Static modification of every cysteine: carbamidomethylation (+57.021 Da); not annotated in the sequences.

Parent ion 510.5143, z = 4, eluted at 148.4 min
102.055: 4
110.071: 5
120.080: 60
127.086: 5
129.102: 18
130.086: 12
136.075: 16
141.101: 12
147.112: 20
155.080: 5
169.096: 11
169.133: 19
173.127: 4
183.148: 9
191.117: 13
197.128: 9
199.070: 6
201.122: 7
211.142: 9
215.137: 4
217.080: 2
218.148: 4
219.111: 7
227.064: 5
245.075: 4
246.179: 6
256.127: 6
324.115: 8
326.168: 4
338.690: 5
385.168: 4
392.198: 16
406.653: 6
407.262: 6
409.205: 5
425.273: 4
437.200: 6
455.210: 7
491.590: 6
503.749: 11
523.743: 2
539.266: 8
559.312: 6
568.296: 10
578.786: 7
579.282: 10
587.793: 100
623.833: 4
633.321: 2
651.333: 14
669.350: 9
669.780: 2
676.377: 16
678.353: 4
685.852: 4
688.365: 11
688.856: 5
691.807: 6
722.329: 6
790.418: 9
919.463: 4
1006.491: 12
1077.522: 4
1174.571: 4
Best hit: EDPLLTPVPASENPFREK
Est. probability: 0.99
PTMs: none | Theoretical neutral mass: 2038.0371 Da | Protein's organism: Homo sapiens | Stretches of unproven order: E1-D2, P3-L4, P7-V8, P14-E17
Fragment matches:
- a1, 102.06
- imm(F), 120.08
- y1-H2O, 129.10
- y1-NH3, 130.09
- internal PA-CO, 141.10
- y1, 147.11
- internal PA, 169.10
- internal PV-CO, 169.13
- internal PL-CO, 183.15
- internal PV, 197.13
- internal PL, 211.14
- internal LT, 215.14
- a2, 217.08
- b2-H2O, 227.06
- b2, 245.08
- internal PAS, 256.13
- b3-H2O, 324.12
- internal DPL, 326.17
- y5^2+, 338.69
- internal PASE, 385.17
- y10^3+, 392.20
- internal PLLT, 425.27
- b4-H2O, 437.20
- b4, 455.21
- y8^2+, 503.75
- y9^2+, 539.27
- b5, 568.30
- y10-H2O^2+, 578.79
- y10-NH3^2+, 579.28
- y10^2+, 587.79
- b6-H2O, 651.33
- b6, 669.35
- y5, 676.38
- y12^2+, 685.85
- y6, 790.42
- y7, 919.46
- y8, 1006.49
- y9, 1077.52
- y10, 1174.57

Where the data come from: The sample under study is from Homo sapiens. Conditions of this sample: material: colorectal tissue, microdissected cells (FFPE); clinical group: adenoma. Peptides were generated by digestion with trypsin. Fragment ions were generated by HCD.